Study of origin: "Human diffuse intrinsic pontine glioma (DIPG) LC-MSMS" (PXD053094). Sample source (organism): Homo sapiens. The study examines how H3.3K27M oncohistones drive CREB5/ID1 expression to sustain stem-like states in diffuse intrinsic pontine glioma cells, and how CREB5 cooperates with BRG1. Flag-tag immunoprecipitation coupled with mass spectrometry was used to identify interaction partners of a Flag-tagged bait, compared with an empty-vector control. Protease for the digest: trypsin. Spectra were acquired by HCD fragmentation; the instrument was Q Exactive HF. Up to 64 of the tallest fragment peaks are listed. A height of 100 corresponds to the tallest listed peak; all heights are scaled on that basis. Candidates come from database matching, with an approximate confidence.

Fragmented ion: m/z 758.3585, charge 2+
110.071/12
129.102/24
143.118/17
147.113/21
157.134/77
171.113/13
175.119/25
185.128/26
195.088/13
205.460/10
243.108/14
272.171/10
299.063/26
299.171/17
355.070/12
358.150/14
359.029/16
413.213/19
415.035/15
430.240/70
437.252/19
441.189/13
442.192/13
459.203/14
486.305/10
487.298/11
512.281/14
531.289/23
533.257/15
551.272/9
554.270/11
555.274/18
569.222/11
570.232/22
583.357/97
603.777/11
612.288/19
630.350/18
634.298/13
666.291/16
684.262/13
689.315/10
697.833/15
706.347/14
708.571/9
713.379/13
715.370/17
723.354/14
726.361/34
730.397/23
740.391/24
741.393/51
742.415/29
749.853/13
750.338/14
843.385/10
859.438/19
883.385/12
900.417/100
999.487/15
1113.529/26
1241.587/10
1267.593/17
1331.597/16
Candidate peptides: {"AIDDNQEM(ox)PPNKK": "very high"}
Mods: oxidation on M8 | Chemical formula: C62H102N18O24S | Calculated mass: 1514.7035 Da | Error: -0.7 ppm | Matched intensity: 32% | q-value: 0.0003 | Protein: THO complex subunit 2 (THOC2, Q8NI27) | Position in protein: 912-924 | Organism: Homo sapiens | Neutral mass: 1514.702 Da
Fragment matches:
- 147.113: y1 +K
- 486.305: y4 +PNK
- 583.357: y5 +P
- 730.397: y6 +M(ox)
- 859.438: y7 +E
- 551.272: y9++ +NQ
- 1331.597: y11 +DD
- 666.291: y11++
- 185.128: b2 +AI
- 129.102: y1-H2O
- 1267.593: y11-CH4SO
- 634.298: y11-CH4SO++
- 157.134: a2
- 726.361: prec-CH4SO++
- 749.853: prec-NH3++
- 437.252: internal PPNK